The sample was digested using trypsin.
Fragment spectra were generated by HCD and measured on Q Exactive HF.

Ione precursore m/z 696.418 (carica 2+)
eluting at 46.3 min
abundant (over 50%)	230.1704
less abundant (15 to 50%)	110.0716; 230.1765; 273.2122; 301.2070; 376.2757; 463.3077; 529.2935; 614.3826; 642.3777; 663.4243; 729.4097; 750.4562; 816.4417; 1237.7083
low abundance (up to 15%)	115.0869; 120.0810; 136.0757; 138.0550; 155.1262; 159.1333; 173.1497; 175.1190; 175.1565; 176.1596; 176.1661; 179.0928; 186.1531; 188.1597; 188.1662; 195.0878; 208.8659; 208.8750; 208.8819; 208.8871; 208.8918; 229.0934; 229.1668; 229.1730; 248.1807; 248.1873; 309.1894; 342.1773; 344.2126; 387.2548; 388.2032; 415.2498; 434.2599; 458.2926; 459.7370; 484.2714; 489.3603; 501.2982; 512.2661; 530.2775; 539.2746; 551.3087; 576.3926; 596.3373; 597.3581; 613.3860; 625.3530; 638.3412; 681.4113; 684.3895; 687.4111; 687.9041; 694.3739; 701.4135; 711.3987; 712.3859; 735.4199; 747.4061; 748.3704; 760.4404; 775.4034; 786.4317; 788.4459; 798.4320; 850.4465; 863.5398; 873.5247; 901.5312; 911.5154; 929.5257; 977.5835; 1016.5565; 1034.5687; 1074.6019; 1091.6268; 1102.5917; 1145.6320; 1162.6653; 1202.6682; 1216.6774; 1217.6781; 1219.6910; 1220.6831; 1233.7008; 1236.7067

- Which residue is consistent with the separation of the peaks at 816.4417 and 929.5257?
  The gap amounts to 113.0840; the matching residue is leucine or isoleucine (L/I) at residue mass 113.0841.

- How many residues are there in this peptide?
  The peptide is 9 residues long.

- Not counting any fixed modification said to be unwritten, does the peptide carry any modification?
  Yes. Mods: a TMT 6/10/11-plex tag on the N-terminus and a TMT 6/10/11-plex tag on K9.

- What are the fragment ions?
  y1 +K(tmt) at 376.28, y2 +S at 463.31, y3 +L at 576.39, y4 +S at 663.42, y5 +S at 750.46, y6 +L at 863.54, y7 +N at 977.58, y8 +N at 1091.63, b1 +(tmt)-A at 301.21, b2 +N at 415.25, b3 +N at 529.29, b4 +L at 642.38, b5 +S at 729.41, b6 +S at 816.44, b7 +L at 929.53, b8 +S at 1016.56, y8-NH3 at 1074.60, b3-NH3 at 512.27, b4-NH3 at 625.35, b5-H2O at 711.40, b5-NH3 at 712.39, b6-H2O at 798.43, b7-H2O at 911.52, a1 at 273.21, a2 at 387.25, a3 at 501.30, a4 at 614.38, a5 at 701.41, a6 at 788.45, a7 at 901.53, precursor-H2O 2+ at 687.41, precursor-NH3 2+ at 687.90, internal-NN at 229.09, internal-NNL at 342.18, tag ion at 230.17

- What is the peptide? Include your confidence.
  1. (tmt)-ANNLSSLSK(tmt) - 99%